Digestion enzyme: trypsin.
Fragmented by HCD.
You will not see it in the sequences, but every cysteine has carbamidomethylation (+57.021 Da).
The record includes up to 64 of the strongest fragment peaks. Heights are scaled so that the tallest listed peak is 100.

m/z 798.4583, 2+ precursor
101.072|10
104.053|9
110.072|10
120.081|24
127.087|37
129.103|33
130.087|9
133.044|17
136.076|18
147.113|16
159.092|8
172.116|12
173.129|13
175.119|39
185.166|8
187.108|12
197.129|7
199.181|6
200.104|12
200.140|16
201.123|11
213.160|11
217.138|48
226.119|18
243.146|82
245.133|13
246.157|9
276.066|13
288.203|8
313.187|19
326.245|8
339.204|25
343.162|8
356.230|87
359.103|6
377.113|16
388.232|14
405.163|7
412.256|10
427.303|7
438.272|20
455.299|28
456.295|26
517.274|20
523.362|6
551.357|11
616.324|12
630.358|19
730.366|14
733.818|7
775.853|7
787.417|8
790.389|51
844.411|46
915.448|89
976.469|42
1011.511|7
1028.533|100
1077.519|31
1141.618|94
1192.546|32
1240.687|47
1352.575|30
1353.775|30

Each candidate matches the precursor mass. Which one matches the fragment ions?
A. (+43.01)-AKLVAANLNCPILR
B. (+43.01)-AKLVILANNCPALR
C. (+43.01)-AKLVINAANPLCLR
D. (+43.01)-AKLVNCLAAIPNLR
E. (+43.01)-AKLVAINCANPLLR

The answer is B.

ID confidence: 0.99
Fragment ions:
mz,ion
175.12,y1
288.20,y2
456.30,y4
616.32,y5
730.37,y6
844.41,y7
915.45,y8
1028.53,y9
1141.62,y10
1240.69,y11
1353.78,y12
243.15,b2
356.23,b3
455.30,b4
1011.51,y9-17
226.12,b2-17
339.20,b3-17
438.27,b4-17
551.36,b5-17
427.30,a4
185.17,int(LV-28)
213.16,int(LV)
326.25,int(LVI)
412.26,int(ILAN)
133.04,immonium C(cam)